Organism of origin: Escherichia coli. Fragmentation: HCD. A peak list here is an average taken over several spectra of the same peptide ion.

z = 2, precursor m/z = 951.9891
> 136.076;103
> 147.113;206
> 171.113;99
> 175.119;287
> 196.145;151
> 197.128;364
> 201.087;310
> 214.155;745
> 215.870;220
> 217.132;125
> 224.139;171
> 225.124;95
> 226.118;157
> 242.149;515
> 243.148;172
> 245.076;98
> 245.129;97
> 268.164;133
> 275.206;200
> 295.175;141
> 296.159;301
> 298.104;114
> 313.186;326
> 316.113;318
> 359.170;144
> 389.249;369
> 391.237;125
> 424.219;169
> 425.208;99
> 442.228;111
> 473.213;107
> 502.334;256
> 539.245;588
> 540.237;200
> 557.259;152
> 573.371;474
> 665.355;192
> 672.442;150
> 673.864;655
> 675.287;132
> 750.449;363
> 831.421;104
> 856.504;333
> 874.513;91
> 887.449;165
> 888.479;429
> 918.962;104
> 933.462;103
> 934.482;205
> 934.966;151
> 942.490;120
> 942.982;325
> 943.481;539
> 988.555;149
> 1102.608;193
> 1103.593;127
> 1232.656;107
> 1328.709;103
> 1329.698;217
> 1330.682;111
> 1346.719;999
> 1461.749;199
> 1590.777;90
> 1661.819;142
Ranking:
- QLAEDPFNNW[Oxidation]VALNKK - 99%
Theoretical neutral mass: 1901.9636 Da | Explained intensity: 74% | Cleavages seen: 13 of 15 | From protein: Small ribosomal subunit protein bS1 (rpsA, P0AG67) | Location: 435-450
Peak labels: 1346.719 = y11; 214.155 = a2; 673.864 = y11^2; 539.245 = b5-H2O; 943.481 = prec-NH3^2; 242.149 = b2; 573.371 = y5; 389.249 = y3; 313.186 = b3; 942.982 = prec-H2O^2; 316.113 = int AED; 201.087 = int AE; 296.159 = b3-NH3; 502.334 = y4; 1329.698 = y11-NH3; 147.113 = y1; 275.206 = y2; 1461.749 = y12; 1102.608 = y9; 665.355 = y11-NH3^2; 243.148 = int NK; 224.139 = b2-H2O; 424.219 = b4-H2O; 557.259 = b5; 672.442 = y6; 988.555 = y8; 359.170 = int PFN; 1661.819 = y14; 295.175 = b3-H2O; 675.287 = int PFNNW[Oxidation]; 1103.593 = y9 isotope; 217.132 = int PF-CO; 298.104 = int AED-H2O; 1330.682 = y11-NH3 isotope; 442.228 = b4; 473.213 = int PFNN; 831.421 = y14^2; 171.113 = int VA; 425.208 = b4-NH3; 245.076 = int ED; 245.129 = int PF; 225.124 = b2-NH3; 874.513 = y7; 1590.777 = y13